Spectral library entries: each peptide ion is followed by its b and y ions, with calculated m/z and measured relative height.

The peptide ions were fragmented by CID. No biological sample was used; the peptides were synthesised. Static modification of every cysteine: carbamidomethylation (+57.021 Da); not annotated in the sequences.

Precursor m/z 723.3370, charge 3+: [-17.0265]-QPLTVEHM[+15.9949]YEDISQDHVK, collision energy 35
1) (209.092,10) [b2]
2) (246.181,40) [y2]
3) (249.637,20) [y4^2+]
4) (322.176,10) [b3]
5) (357.182,100) [y6^2+]
6) (383.240,100) [y3]
7) (394.701,30) [b7^2+]
8) (413.725,190) [y7^2+]
9) (423.224,190) [b4]
10) (468.218,40) [b8^2+]
11) (471.238,110) [y8^2+]
12) (498.267,110) [y4]
13) (522.292,90) [b5]
14) (535.759,110) [y9^2+]
15) (614.271,100) [b10^2+]
16) (617.291,90) [y10^2+]
17) (626.326,190) [y5]
18) (651.335,939) [b6]
19) (671.785,100) [b11^2+]
20) (690.809,230) [y11^2+]
21) (713.358,999) [y6]
22) (728.327,20) [b12^2+]
23) (759.338,290) [y12^2+]
24) (771.843,60) [b13^2+]
25) (788.394,50) [b7]
26) (823.859,599) [y13^2+]
27) (826.442,250) [y7]
28) (835.872,20) [b14^2+]
29) (873.394,569) [y14^2+]
30) (893.385,30) [b15^2+]
31) (923.917,240) [y15^2+]
32) (935.429,120) [b8]
33) (941.469,420) [y8]
34) (961.915,240) [b16^2+]
35) (980.459,130) [y16^2+]
36) (1011.449,310) [b17^2+]
37) (1070.511,110) [y9]
38) (1098.492,130) [b9]
39) (1227.535,100) [b10]
40) (1233.575,30) [y10]
41) (1342.562,310) [b11]
42) (1380.610,10) [y11]
43) (1455.646,50) [b12]

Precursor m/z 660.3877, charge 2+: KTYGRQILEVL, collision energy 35
1) (230.150,10) [b2]
2) (231.170,30) [y2]
3) (360.213,10) [y3]
4) (424.243,20) [b7^2+]
5) (473.297,40) [y4]
6) (480.785,100) [b8^2+]
7) (545.306,340) [b9^2+]
8) (545.816,140) [y9^2+]
9) (586.381,120) [y5]
10) (594.840,999) [b10^2+]
11) (596.340,40) [y10^2+]
12) (606.336,30) [b5]
13) (734.394,10) [b6]
14) (847.478,70) [b7]
15) (927.562,20) [y8]
16) (960.562,100) [b8]
17) (1089.605,60) [b9]
18) (1090.625,80) [y9]
19) (1191.673,100) [y10]

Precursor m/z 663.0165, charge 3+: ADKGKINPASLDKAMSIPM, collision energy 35
1) (247.111,100) [y2]
2) (613.367,20) [b6]
3) (770.911,20) [b15^2+]
4) (814.427,20) [b16^2+]
5) (870.969,999) [b17^2+]

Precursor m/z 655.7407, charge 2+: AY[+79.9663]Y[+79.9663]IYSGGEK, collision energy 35
1) (276.155,80) [y2]
2) (315.074,210) [b2]
3) (320.650,10) [y6^2+]
4) (333.177,40) [y3]
5) (377.193,50) [y7^2+]
6) (390.198,190) [y4]
7) (477.230,639) [y5]
8) (498.707,40) [y8^2+]
9) (558.104,859) [b3]
10) (620.222,230) [y9^2+]
11) (640.294,999) [y6]
12) (671.188,220) [b4]
13) (753.378,480) [y7]
14) (834.251,180) [b5]
15) (921.283,50) [b6]
16) (978.305,40) [b7]
17) (996.407,410) [y8]
18) (1035.326,60) [b8]
19) (1164.369,190) [b9]
20) (1239.437,10) [y9]

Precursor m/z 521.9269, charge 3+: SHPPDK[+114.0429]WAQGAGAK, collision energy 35
1) (225.098,170) [b2]
2) (388.688,20) [b6^2+]
3) (403.230,40) [y5]
4) (481.728,100) [b7^2+]
5) (515.775,60) [y9^2+]
6) (531.289,50) [y6]
7) (534.231,30) [b5]
8) (581.275,50) [b9^2+]
9) (602.326,110) [y7]
10) (621.815,30) [y11^2+]
11) (645.305,20) [b11^2+]
12) (670.341,999) [y12^2+]
13) (709.334,20) [b13^2+]
14) (776.369,10) [b6]
15) (788.405,30) [y8]

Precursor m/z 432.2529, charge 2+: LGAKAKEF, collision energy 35
1) (166.086,380) [y1]
2) (171.113,190) [b2]
3) (185.626,10) [b4^2+]
4) (242.150,50) [b3]
5) (285.192,30) [b6^2+]
6) (295.129,50) [y2]
7) (311.682,50) [y5^2+]
8) (347.200,410) [y6^2+]
9) (349.713,869) [b7^2+]
10) (370.245,160) [b4]
11) (375.711,999) [y7^2+]
12) (423.224,909) [y3]
13) (441.282,150) [b5]
14) (494.261,330) [y4]
15) (569.377,360) [b6]
16) (622.356,170) [y5]
17) (693.393,250) [y6]
18) (698.420,290) [b7]
19) (750.414,290) [y7]

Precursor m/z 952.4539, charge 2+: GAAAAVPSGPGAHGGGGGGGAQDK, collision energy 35
1) (342.177,110) [b5]
2) (441.246,120) [b6]
3) (611.782,10) [y15^2+]
4) (640.292,30) [y16^2+]
5) (682.352,20) [b9]
6) (683.808,10) [y17^2+]
7) (689.321,20) [y8]
8) (732.335,589) [y18^2+]
9) (746.343,20) [y9]
10) (781.869,120) [y19^2+]
11) (803.364,20) [y10]
12) (817.388,50) [y20^2+]
13) (852.906,60) [y21^2+]
14) (860.386,130) [y11]
15) (879.401,50) [b23^2+]
16) (888.425,70) [y22^2+]
17) (907.463,30) [b12]
18) (997.445,90) [y12]
19) (1044.522,70) [b13]
20) (1068.482,20) [y13]
21) (1101.544,20) [b14]
22) (1158.565,10) [b15]
23) (1215.587,20) [b16]
24) (1222.556,100) [y15]
25) (1272.608,10) [b17]
26) (1279.577,80) [y16]
27) (1366.609,40) [y17]
28) (1463.662,999) [y18]
29) (1514.709,20) [b21]
30) (1562.731,40) [y19]
31) (1633.768,10) [y20]

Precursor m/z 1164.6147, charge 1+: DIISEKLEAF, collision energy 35
1) (342.202,20) [b3]
2) (429.234,10) [b4]
3) (558.277,80) [b5]
4) (607.345,130) [y5]
5) (686.372,110) [b6]
6) (736.388,50) [y6]
7) (799.456,579) [b7]
8) (823.420,100) [y7]
9) (928.499,719) [b8]
10) (936.504,50) [y8]
11) (999.536,999) [b9]
12) (1049.588,80) [y9]

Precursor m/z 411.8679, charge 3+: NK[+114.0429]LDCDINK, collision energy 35
1) (147.113,50) [y1]
2) (179.098,30) [b2^2+]
3) (235.640,80) [b3^2+]
4) (245.137,10) [y4^2+]
5) (261.156,120) [y2]
6) (293.153,120) [b4^2+]
7) (325.152,190) [y5^2+]
8) (357.188,549) [b2]
9) (373.169,80) [b5^2+]
10) (374.240,340) [y3]
11) (382.666,220) [y6^2+]
12) (430.682,150) [b6^2+]
13) (439.208,999) [y7^2+]
14) (470.272,100) [b3]
15) (487.224,50) [b7^2+]
16) (489.267,250) [y4]
17) (544.245,50) [b8^2+]
18) (560.277,350) [y8^2+]
19) (585.299,80) [b4]
20) (649.297,170) [y5]
21) (764.324,110) [y6]
22) (860.357,10) [b6]
23) (877.408,10) [y7]

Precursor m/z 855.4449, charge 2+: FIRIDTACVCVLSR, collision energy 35
1) (261.160,10) [b2]
2) (262.151,10) [y2]
3) (375.235,30) [y3]
4) (417.261,110) [b3]
5) (474.303,20) [y4]
6) (530.345,30) [b4]
7) (538.781,10) [b9^2+]
8) (618.797,10) [b10^2+]
9) (634.334,70) [y5]
10) (645.372,809) [b5]
11) (725.369,50) [y12^2+]
12) (733.403,60) [y6]
13) (746.420,40) [b6]
14) (781.911,50) [y13^2+]
15) (817.457,60) [b7]
16) (893.433,120) [y7]
17) (964.470,140) [y8]
18) (977.487,60) [b8]
19) (1065.518,999) [y9]
20) (1076.556,90) [b9]
21) (1180.545,270) [y10]
22) (1236.586,60) [b10]
23) (1293.629,240) [y11]
24) (1335.655,90) [b11]
25) (1448.739,50) [b12]
26) (1449.730,40) [y12]
27) (1535.771,70) [b13]

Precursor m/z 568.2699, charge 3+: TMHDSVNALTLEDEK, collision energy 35
1) (276.155,160) [y2]
2) (367.682,120) [y6^2+]
3) (370.154,30) [b3]
4) (391.182,70) [y3]
5) (393.166,30) [b7^2+]
6) (424.224,120) [y7^2+]
7) (428.685,260) [b8^2+]
8) (459.743,30) [y8^2+]
9) (485.181,689) [b4]
10) (516.764,100) [y9^2+]
11) (520.225,260) [y4]
12) (535.750,390) [b10^2+]
13) (592.292,90) [b11^2+]
14) (633.309,390) [y5]
15) (656.814,80) [b12^2+]
16) (671.282,110) [b6]
17) (714.327,40) [b13^2+]
18) (734.357,999) [y6]
19) (735.857,270) [y13^2+]
20) (778.849,40) [b14^2+]
21) (785.325,70) [b7]
22) (847.441,140) [y7]
23) (856.362,250) [b8]
24) (918.478,30) [y8]
25) (969.446,80) [b9]
26) (1070.494,10) [b10]

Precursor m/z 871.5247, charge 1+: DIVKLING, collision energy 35
1) (328.187,100) [b3]
2) (456.282,120) [b4]
3) (544.345,210) [y5]
4) (569.366,619) [b5]
5) (643.414,110) [y6]
6) (682.450,999) [b6]
7) (756.498,60) [y7]
8) (796.493,260) [b7]